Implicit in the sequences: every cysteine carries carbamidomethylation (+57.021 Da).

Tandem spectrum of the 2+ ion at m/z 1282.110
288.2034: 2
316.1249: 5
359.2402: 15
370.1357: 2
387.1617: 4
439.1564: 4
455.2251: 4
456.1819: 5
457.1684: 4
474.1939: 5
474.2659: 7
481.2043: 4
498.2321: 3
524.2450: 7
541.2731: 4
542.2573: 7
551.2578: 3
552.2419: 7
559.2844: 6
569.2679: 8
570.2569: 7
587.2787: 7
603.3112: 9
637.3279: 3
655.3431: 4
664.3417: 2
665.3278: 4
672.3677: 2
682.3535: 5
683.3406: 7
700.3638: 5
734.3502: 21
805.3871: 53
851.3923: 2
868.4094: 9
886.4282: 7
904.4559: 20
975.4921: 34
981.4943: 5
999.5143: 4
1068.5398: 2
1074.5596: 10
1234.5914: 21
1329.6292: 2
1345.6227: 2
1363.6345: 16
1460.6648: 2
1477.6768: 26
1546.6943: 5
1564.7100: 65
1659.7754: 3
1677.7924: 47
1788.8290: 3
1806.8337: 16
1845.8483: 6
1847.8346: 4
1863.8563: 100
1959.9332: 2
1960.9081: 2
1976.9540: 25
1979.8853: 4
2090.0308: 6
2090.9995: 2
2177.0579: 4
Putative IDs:
1. ASGGNSILGELSNECVAVAMEDALR | 0.99
Explained intensity: 90%
Bonds covered: 19 of 24
Order taken from the database: A1-N5, L24-R25
Fragment assignments: 1863.86 is y17+, 1564.71 is y14+, 805.39 is y7+, 1677.79 is y15+, 975.49 is y9+, 1477.68 is y13+, 1976.95 is y18+, 1234.59 is y11+, 734.35 is y6+, 904.46 is y8+, 1806.83 is y16+, 1363.63 is y12+, 359.24 is y3+, 1074.56 is y10+, 603.31 is y5+, 868.41 is b10-H2O+, 569.27 is b7-H2O+, 474.27 is y4+, 587.28 is b7+, 886.43 is b10+, 570.26 is b7-NH3+, 683.34 is b8-NH3+, 1845.85 is y17-H2O+, 559.28 is a7+, 2090.03 is y19+, 316.12 is internal-SGGN, 700.36 is b8+, 474.19 is b6+, 682.35 is b8-H2O+, 456.18 is b6-H2O+, 981.49 is b11-H2O+, 1546.69 is y14-H2O+, 387.16 is b5+, 457.17 is b6-NH3+, 999.51 is b11+, 2177.06 is y20+, 1659.78 is b17+, 1788.83 is y16-H2O+, 370.14 is b5-NH3+, 672.37 is a8+, 1329.63 is b14+, 1960.91 is b20+, 288.20 is y2+, 1345.62 is y12-H2O+, 1068.54 is b12-H2O+

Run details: Species: Enterobacter cloacae. Recorded for this sample: strain: ATCC 23355; material: cell lysate; extract: streptavidin enrichment of click-labelled proteins. The proteins underwent trypsin digestion. Instrument used: Q Exactive Plus. Multiply charged fragments may be listed at their singly charged m/z, since the data were charge-deconvoluted.